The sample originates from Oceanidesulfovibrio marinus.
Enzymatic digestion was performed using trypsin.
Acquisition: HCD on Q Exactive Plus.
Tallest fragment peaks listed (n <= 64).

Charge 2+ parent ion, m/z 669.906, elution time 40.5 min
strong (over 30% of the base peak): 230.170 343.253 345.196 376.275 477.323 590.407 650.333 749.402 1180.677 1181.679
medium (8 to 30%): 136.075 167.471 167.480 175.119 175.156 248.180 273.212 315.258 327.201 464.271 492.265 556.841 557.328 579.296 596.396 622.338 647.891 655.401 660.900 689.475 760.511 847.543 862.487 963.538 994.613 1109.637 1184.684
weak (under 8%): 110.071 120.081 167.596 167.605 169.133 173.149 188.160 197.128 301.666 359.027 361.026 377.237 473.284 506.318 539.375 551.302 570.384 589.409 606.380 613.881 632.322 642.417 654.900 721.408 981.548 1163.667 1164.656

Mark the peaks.
intact tag at 230.17; b1 at 345.20; y3 at 590.41; b5 at 749.40; y1 at 376.28; y2 at 477.32; b4 at 650.33; b2 at 492.27; b6 at 862.49; p-H2O++ at 660.90; b3 at 579.30; y4 at 689.48; y6 at 847.54; y5 at 760.51; y7 at 994.61; a2 at 464.27; a4 at 622.34; b7 at 963.54; a5 at 721.41; Imm-F at 120.08; a3 at 551.30; b4-H2O at 632.32

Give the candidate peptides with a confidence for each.
(tmt)-DFSAVLTK(tmt)
Confidence in the match: very high, 99%

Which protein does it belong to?
Branched-chain amino acid ABC transporter substrate-binding protein (DQK91_04950, A0A6P1ZNW6), residues 207 to 214.

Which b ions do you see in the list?
b1, b2, b3, b4, b5, b6 and b7.

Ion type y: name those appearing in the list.
y1, y2, y3, y4, y5, y6 and y7.

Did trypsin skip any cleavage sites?
No missed sites.